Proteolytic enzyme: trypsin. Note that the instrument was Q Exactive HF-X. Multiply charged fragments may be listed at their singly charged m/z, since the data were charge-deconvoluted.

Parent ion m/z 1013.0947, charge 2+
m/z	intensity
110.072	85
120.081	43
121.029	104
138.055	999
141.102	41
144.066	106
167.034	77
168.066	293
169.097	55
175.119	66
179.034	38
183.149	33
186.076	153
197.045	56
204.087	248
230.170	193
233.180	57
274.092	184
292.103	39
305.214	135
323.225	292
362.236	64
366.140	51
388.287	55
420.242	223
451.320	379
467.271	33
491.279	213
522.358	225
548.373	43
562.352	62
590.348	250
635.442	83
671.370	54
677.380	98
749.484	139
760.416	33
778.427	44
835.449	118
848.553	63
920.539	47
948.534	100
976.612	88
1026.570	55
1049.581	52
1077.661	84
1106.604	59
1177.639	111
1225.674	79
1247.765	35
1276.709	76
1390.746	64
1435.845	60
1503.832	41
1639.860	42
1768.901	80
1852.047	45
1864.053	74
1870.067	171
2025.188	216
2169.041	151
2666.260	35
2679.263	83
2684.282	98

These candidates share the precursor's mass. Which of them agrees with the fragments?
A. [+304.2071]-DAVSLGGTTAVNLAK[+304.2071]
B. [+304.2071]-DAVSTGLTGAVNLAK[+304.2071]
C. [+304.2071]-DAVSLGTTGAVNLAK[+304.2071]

B, that is, [+304.2071]-DAVSTGLTGAVNLAK[+304.2071]. Matched b and y ions stand at 15 for A, 22 for B and 19 for C.

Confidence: very high, 99%
Peak labels: 305.21 whole tag, 420.24 b(1), 451.32 y(1), 491.28 b(2), 522.36 y(2), 562.35 a(3), 590.35 b(3), 635.44 y(3), 677.38 b(4), 749.48 y(4), 760.42 b(5)-H2O, 778.43 b(5), 835.45 b(6), 848.55 y(5), 920.54 a(7), 948.53 b(7), 976.61 y(7), 1049.58 b(8), 1077.66 y(8), 1106.60 b(9), 1177.64 b(10), 1247.77 y(10), 1276.71 b(11), 1390.75 b(12), 1435.85 y(12), 1503.83 b(13), 2025.19 p